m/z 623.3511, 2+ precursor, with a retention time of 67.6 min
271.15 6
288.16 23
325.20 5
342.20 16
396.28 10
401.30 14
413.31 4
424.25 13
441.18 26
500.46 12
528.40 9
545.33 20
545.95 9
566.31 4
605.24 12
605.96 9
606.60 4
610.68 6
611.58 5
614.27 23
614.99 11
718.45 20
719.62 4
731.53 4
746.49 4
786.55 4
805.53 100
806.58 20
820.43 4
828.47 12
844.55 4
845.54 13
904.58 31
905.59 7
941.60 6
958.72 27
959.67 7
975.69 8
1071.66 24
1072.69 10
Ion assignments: y2 288.16 | b4-NH3 325.20 | b4 342.20 | y3 401.30 | a5 413.31 | b5-NH3 424.25 | b5 441.18 | y4 500.46 | b6 528.40 | y9^2+ 545.33 | parent-H2O^2+ 614.27 | y5 718.45 | y5 isotope 719.62 | b7 746.49 | y6 805.53 | y6 isotope 806.58 | b8-NH3 828.47 | b8 845.54 | y7 904.58 | y7 isotope 905.59 | b9-NH3 941.60 | b9 or y8-NH3 958.72 | y8 975.69 | b10 1071.66 | b10 isotope 1072.69
Suggested sequence: GVNAVSW[+31.9898]VLIR, probability 0.90
Chemical formula: C56H92N16O16 | Precursor error: -0.1 ppm | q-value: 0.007

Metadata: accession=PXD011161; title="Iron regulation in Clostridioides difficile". The sample is from Clostridioides difficile 050-P50-2011. Sample conditions: material: cells (cytoplasmic proteome); genotype: wild type; treatment: high iron; dose: 15 µM iron; time: exponential growth phase; medium: Clostridium difficile minimal medium (CDMM). Proteolysis was carried out with trypsin. Note that the data were acquired on LTQ Orbitrap Elite with CID fragmentation. Low-resolution MS/MS; allow 0.5 m/z on fragment masses.